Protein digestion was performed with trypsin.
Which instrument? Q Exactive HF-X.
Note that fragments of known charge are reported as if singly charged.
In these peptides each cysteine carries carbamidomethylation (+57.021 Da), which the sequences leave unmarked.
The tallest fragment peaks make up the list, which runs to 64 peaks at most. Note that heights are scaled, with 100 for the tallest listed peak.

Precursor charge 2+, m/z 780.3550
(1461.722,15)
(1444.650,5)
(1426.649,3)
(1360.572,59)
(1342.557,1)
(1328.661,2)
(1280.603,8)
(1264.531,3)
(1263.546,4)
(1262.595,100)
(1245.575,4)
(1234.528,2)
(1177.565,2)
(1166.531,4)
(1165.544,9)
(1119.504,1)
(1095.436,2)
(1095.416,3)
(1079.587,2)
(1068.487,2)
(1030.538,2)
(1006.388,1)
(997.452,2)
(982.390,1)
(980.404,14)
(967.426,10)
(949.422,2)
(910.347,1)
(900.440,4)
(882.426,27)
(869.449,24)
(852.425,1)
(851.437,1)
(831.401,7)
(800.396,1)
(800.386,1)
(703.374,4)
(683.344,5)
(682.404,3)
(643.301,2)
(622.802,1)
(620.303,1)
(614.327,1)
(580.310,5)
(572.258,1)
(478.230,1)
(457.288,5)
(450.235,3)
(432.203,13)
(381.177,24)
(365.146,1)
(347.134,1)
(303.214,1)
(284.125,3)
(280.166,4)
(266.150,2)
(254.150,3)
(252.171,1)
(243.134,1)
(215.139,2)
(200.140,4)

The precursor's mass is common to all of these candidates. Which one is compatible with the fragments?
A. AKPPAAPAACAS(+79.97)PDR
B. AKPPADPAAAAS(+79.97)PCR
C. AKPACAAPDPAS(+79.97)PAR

Candidate B, AKPPADPAAAAS(+79.97)PCR. b and y ions with a match: 3 for A, 6 for B and 3 for C.

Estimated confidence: secure
Fragment assignments: 200.140 b2, 266.150 int PPA, 280.166 b3-17, 284.125 int PAD, 381.177 int PPAD, 432.203 y3, 478.230 int PPADP, 572.258 y5-98, 580.310 b6, 643.301 y6-98, 882.426 y9-98, 980.404 y9, 997.452 y10-98, 1030.538 b12-98, 1068.487 y11-98, 1095.436 y10, 1165.544 y12-98, 1262.595 y13-98, 1342.557 y13-18, 1360.572 y13